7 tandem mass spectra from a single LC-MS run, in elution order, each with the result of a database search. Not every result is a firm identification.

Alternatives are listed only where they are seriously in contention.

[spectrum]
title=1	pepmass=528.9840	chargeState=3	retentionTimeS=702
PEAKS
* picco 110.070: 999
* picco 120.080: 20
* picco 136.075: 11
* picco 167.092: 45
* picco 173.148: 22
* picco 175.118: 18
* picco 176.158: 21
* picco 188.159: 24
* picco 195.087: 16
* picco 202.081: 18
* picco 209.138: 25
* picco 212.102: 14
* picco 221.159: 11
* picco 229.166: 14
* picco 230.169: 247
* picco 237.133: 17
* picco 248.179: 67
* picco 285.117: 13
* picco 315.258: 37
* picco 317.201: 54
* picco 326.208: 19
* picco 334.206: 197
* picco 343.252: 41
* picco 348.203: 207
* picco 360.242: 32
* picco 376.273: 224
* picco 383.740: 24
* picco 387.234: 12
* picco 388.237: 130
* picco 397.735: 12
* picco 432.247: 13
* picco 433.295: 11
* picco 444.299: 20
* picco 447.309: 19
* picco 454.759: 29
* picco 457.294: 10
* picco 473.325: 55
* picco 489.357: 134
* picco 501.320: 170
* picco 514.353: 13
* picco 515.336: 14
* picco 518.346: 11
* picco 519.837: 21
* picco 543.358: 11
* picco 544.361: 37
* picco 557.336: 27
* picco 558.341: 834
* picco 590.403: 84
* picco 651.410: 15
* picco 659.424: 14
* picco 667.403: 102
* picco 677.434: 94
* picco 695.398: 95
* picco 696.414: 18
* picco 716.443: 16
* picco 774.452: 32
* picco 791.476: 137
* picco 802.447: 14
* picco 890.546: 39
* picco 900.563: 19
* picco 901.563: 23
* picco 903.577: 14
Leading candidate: (tmt)-SALGHVNSTIK(tmt)
Confidence in the match: 0.99
Mods: a TMT 6/10/11-plex tag on the N-terminus and a TMT 6/10/11-plex tag on K11 | Theoretical neutral mass: 1583.9401 Da | Neutral mass: 1583.930 Da | Peptide ends: one end was not made by the enzyme
Peak labels: 110.070 = imm H; 167.092 = internal GH-CO; 195.087 = internal GH; 202.081 = internal NS; 209.138 = internal HV-CO; 230.169 = intact tag; 237.133 = internal HV; 317.201 = b1; 348.203 = b5^2; 360.242 = a2; 376.273 = y1; 387.234 = y5-H2O^2; 388.237 = b2; 397.735 = b6^2; 454.759 = b7^2; 473.325 = a3; 489.357 = y2; 501.320 = b3; 558.341 = b4; 590.403 = y3; 659.424 = y4-H2O; 667.403 = a5; 677.434 = y4; 695.398 = b5; 774.452 = y5-NH3; 791.476 = y5; 890.546 = y6

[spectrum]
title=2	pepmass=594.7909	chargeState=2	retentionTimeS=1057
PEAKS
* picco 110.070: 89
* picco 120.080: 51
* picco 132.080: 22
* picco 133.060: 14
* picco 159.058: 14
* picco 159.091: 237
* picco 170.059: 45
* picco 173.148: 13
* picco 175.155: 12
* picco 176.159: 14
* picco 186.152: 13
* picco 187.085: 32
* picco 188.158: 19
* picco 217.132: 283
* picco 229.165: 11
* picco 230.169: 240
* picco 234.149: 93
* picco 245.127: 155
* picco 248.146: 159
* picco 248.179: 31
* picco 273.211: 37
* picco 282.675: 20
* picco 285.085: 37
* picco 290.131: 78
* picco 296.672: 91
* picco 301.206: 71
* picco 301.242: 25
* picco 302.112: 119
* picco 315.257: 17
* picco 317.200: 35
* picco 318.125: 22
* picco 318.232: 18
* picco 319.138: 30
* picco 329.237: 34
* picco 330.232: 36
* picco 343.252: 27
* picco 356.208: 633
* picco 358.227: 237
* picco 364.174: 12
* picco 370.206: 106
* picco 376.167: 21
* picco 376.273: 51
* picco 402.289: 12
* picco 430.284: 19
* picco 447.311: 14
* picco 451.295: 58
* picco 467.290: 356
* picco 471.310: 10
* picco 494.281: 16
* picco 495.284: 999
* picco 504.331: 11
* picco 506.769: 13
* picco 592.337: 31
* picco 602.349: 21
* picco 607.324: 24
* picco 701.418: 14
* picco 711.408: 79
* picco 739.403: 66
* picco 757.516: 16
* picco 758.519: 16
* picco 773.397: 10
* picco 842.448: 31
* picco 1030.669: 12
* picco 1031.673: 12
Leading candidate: (tmt)-AGHPFMWN
Confidence in the match: 0.99
Mods: a TMT 6/10/11-plex tag on the N-terminus | Theoretical neutral mass: 1187.5749 Da | Neutral mass: 1187.567 Da | Peptide ends: one end was not made by the enzyme
Peak labels: 110.070 = imm H; 120.080 = imm F; 133.060 = y1; 159.091 = imm W; 217.132 = internal PF-CO; 230.169 = intact tag; 245.127 = internal PF; 273.211 = a1; 290.131 = internal MW-CO; 296.672 = b4^2; 301.206 = b1; 302.112 = y2-NH3; 318.125 = internal MW; 319.138 = y2; 330.232 = a2; 358.227 = b2; 370.206 = b5^2; 376.167 = internal PFM; 467.290 = a3; 495.284 = b3; 592.337 = b4; 711.408 = a5; 739.403 = b5

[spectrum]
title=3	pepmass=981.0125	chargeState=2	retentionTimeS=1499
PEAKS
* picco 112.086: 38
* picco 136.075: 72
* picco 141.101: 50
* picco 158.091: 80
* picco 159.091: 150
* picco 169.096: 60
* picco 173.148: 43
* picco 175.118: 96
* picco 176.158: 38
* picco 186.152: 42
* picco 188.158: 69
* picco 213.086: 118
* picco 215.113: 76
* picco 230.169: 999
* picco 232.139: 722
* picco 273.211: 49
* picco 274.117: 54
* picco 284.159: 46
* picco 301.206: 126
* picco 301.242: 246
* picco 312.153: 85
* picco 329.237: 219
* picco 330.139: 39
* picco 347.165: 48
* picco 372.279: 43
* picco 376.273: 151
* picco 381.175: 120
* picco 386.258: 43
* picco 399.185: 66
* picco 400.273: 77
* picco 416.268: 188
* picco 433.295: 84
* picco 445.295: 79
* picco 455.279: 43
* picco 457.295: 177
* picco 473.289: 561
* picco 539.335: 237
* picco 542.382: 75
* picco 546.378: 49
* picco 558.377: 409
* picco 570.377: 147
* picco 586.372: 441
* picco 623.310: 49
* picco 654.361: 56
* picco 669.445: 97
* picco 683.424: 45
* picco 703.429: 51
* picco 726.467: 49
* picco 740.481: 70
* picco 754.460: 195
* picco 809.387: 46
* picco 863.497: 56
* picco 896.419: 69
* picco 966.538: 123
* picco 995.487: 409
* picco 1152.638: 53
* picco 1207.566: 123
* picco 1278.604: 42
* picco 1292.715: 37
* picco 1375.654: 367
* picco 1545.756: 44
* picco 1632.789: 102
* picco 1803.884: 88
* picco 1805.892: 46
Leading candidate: (tmt)-VSGLPAPDVSWYLN(deam)GR
Confidence in the match: 0.99
Mods: a TMT 6/10/11-plex tag on the N-terminus and deamidation on N14 | Theoretical neutral mass: 1960.0257 Da | Neutral mass: 1960.010 Da
Peak labels: 112.086 = imm R-NH3; 136.075 = imm Y; 141.101 = internal PA-CO; 158.091 = y1-NH3; 159.091 = imm W; 169.096 = internal PA; 175.118 = y1; 213.086 = internal PD; 215.113 = y2-NH3; 230.169 = intact tag; 232.139 = y2; 274.117 = internal SW; 301.242 = a1; 312.153 = internal PDV; 329.237 = b1; 330.139 = y3-NH3; 347.165 = y3; 381.175 = internal PAPD; 399.185 = internal PDVS; 416.268 = b2; 445.295 = a3; 455.279 = b3-H2O; 473.289 = b3; 558.377 = a4; 586.372 = b4; 623.310 = y5; 683.424 = b5; 726.467 = a6; 754.460 = b6; 809.387 = y6; 896.419 = y7; 966.538 = b8; 995.487 = y8; 1152.638 = b10; 1207.566 = y10; 1278.604 = y11; 1375.654 = y12; 1545.756 = y14; 1632.789 = y15

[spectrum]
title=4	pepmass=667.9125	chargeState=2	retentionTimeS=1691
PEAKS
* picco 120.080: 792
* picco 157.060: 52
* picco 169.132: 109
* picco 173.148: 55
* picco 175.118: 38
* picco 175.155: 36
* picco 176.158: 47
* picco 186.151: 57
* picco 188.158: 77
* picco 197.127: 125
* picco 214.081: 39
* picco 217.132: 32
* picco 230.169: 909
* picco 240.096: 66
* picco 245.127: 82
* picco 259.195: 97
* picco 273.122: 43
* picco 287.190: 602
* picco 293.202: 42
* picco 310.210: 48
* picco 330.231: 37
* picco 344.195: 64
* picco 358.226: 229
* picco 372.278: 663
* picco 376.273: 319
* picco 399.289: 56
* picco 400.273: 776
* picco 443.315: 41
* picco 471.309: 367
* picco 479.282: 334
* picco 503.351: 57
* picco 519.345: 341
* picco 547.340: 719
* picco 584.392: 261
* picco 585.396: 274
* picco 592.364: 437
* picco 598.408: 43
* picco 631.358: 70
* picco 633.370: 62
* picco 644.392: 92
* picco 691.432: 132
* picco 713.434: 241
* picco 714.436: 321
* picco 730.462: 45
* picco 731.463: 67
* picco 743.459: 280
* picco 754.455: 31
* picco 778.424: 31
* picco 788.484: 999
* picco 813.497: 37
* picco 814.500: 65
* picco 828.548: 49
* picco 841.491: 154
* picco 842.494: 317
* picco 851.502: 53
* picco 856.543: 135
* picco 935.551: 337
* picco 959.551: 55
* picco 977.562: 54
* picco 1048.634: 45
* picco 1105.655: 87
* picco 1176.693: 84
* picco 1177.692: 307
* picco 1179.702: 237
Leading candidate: (tmt)-GIFPVLCK(tmt)
Confidence in the match: 0.99
Mods: a TMT 6/10/11-plex tag on the N-terminus and a TMT 6/10/11-plex tag on K8 | Theoretical neutral mass: 1333.8198 Da | Neutral mass: 1333.810 Da
Peak labels: 120.080 = imm F; 169.132 = internal PV-CO; 197.127 = internal PV; 217.132 = internal FP-CO; 230.169 = intact tag; 245.127 = internal FP; 259.195 = a1; 287.190 = b1; 310.210 = internal PVL; 344.195 = internal FPV; 372.278 = a2; 376.273 = y1; 400.273 = b2; 479.282 = y2; 519.345 = a3; 547.340 = b3; 592.364 = y3; 644.392 = b4; 691.432 = y4; 743.459 = b5; 788.484 = y5; 828.548 = a6; 856.543 = b6; 935.551 = y6; 959.551 = b7; 1048.634 = y7

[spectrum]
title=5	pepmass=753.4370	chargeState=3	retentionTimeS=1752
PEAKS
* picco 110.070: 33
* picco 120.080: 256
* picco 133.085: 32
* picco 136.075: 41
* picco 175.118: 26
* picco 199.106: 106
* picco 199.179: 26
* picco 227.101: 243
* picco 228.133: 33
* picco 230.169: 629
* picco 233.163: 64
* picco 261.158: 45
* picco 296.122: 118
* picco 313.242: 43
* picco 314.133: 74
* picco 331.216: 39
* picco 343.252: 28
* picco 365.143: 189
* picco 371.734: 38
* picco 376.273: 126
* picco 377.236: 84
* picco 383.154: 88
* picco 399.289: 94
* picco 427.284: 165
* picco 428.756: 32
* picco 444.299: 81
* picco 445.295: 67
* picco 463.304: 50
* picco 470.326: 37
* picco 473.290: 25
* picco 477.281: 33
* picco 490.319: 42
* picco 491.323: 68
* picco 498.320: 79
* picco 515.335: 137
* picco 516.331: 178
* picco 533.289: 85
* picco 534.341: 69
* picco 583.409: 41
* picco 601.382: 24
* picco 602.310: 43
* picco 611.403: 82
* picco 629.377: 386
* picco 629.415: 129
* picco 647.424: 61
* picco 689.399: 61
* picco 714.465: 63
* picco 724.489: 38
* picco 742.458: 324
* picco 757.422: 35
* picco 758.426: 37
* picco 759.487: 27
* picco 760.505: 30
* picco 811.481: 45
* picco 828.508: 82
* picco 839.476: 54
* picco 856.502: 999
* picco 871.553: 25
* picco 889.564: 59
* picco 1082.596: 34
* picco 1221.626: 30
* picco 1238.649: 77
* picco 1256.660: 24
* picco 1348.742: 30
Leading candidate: no peptide assigned
Neutral mass: 2257.289 Da

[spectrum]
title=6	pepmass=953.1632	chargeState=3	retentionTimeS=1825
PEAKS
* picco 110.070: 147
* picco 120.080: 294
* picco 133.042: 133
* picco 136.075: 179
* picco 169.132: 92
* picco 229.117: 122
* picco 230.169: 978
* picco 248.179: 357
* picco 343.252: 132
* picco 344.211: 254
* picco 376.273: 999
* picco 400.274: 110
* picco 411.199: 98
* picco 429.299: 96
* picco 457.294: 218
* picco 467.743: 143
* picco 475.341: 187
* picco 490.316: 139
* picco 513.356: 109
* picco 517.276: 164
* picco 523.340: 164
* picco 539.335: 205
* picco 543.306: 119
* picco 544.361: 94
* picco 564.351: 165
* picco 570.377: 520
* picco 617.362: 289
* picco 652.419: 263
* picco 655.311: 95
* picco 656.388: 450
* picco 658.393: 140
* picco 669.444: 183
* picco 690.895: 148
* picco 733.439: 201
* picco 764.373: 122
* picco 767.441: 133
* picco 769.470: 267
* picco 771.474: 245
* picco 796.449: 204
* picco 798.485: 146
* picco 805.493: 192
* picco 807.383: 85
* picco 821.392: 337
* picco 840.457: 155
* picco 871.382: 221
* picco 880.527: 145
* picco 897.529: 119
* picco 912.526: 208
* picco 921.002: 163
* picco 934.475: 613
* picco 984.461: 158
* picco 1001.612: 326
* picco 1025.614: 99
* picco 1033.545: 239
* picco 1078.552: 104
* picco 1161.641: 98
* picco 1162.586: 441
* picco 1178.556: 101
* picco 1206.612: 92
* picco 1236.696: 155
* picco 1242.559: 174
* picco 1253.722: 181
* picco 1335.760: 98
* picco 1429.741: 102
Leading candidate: (tmt)-M(ox)FMSELSGNIIDIC(cam)PVGALTSK(tmt)
Confidence in the match: 0.55
Other candidates: (tmt)-MFM(ox)SELSGNIIDIC(cam)PVGALTSK(tmt), probability 0.30
The fragments leave the site open.
Neutral mass: 2856.468 Da
Peak labels (best match): 120.080 = imm F; 133.042 = imm C(cam); 230.169 = intact tag; 376.273 = y1; 564.351 = y3; 655.311 = b3; 805.493 = y6; 807.383 = b5-CH4SO; 871.382 = b5; 984.461 = b6; 1001.612 = y8; 1161.641 = y9; 1178.556 = b9-CH4SO; 1242.559 = b9

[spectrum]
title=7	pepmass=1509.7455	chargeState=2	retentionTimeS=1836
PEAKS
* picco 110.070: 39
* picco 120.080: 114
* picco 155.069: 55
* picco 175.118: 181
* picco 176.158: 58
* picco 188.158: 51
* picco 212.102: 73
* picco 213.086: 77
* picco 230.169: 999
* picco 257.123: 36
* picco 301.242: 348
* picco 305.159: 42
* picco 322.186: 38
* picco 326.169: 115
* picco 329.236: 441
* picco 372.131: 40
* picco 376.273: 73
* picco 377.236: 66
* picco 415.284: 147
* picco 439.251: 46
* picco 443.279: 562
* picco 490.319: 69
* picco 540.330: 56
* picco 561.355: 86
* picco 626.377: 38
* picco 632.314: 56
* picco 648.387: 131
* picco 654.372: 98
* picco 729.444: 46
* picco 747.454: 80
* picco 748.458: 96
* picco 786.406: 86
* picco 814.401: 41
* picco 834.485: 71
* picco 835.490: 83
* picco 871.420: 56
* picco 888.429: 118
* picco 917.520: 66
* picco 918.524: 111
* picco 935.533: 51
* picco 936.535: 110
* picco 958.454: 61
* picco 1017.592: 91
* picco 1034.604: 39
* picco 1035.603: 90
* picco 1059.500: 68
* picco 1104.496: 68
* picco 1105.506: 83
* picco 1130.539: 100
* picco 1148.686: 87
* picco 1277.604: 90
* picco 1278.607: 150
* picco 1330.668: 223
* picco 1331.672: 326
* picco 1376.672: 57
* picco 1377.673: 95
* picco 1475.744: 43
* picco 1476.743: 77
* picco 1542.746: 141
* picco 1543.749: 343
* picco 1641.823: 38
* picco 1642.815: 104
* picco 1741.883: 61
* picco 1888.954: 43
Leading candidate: (tmt)-VNPNC(cam)GSTAFVVPDLISEQQYFFR with an M+1 precursor
Confidence in the match: 0.99
Mods: a TMT 6/10/11-plex tag on the N-terminus and carbamidomethylation on C5 | Theoretical neutral mass: 3016.4956 Da | Neutral mass: 3017.476 Da (M+1 peak)
Peak labels: 120.080 = imm F; 175.118 = y1; 212.102 = internal NP; 213.086 = internal PD; 230.169 = intact tag; 257.123 = internal QQ; 301.242 = a1; 305.159 = y2-NH3; 322.186 = y2; 326.169 = internal PDL; 329.236 = b1; 372.131 = internal PNC(cam); 415.284 = a2; 439.251 = internal PDLI; 443.279 = b2; 540.330 = b3; 626.377 = a4; 632.314 = y4; 654.372 = b4; 786.406 = a5; 814.401 = b5; 871.420 = b6; 888.429 = y6; 958.454 = b7; 1059.500 = b8; 1104.496 = y8; 1105.506 = y8 13C; 1130.539 = b9; 1277.604 = b10; 1278.607 = b10 13C; 1330.668 = y10; 1331.672 = y10 13C; 1376.672 = b11; 1377.673 = b11 13C; 1475.744 = b12; 1476.743 = b12 13C; 1542.746 = y12; 1543.749 = y12 13C; 1641.823 = y13; 1642.815 = y13 13C

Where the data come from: Proteolytic enzyme: trypsin. The peptide ions were fragmented by HCD.